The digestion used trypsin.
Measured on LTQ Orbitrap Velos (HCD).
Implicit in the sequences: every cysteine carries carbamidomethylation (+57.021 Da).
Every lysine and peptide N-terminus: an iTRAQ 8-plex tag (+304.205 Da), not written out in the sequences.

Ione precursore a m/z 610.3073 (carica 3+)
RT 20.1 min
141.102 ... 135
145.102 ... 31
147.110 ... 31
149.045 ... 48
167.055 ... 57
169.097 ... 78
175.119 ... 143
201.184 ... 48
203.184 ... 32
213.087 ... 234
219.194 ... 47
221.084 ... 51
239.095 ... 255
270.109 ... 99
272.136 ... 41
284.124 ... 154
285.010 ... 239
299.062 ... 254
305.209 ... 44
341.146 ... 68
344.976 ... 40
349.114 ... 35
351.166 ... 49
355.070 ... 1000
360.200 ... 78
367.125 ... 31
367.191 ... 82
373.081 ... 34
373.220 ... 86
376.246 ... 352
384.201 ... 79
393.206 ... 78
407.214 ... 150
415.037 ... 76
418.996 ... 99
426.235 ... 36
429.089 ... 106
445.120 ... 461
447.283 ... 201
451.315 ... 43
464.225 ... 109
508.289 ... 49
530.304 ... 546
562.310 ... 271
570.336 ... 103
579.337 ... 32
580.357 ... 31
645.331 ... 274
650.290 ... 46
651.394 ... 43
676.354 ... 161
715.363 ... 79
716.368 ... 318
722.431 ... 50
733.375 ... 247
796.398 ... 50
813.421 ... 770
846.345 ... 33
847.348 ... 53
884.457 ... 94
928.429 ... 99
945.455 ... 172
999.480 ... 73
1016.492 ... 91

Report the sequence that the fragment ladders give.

With a charge of 3+, the precursor at m/z 610.3073 amounts to 1827.900 Da as a neutral molecule.

Start at 19.018 (water plus a proton) and follow the y series from the C-terminus:
y1 175.119: +156.101 = R
y3 360.200: +185.081 = a gap consistent with A + N, or G + Q
y5 530.304: +170.104 = a gap consistent with A + V, or G + L/I
y6 645.331: +115.027 = D
y7 716.368: +71.037 = A
y8 813.421: +97.053 = P
y9 884.457: +71.036 = A
y10 999.480: +115.023 = D
Last y ion to whole peptide (MH+): 829.43 = a gap (residues unknown)

b series, N-terminal residue first, counted from a proton (1.007):
b1 376.246: +375.239 = A with the terminal +304.21
b2 447.283: +71.037 = A
b3 562.310: +115.027 = D
b4 676.354: +114.044 = N
b5 733.375: +57.021 = G
b7 945.455: +212.080 = a gap consistent with D + P
b8 1016.492: +71.037 = A

From b 733.375, y 999.480 and the neutral mass: 97.06 = P

Reading, N- to C-terminus: AADNGPDAPAD<170.104><185.081>R (unresolved stretches are given as masses).

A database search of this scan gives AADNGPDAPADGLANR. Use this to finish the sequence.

170.104 Da is GL, whose residues add up to 170.106.
185.081 Da is AN, whose residues add up to 185.080.
The whole peptide comes to 1827.902 Da, against 1827.900 measured.

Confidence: confident, 99%
Fragment assignments: 141.102 int. AP-CO; 169.097 int. AP; 175.119 y1; 213.087 int. PD; 270.109 int. GPD; 272.136 y2-NH3; 284.124 int. PDA; 305.209 cleaved tag; 341.146 int. GPDA; 360.200 y3; 376.246 b1; 407.214 y8(2+); 447.283 b2; 530.304 y5; 562.310 b3; 645.331 y6; 676.354 b4; 715.363 b5-H2O; 716.368 y7; 733.375 b5; 796.398 y8-NH3; 813.421 y8; 884.457 y9; 928.429 b7-NH3; 945.455 b7; 999.480 y10; 1016.492 b8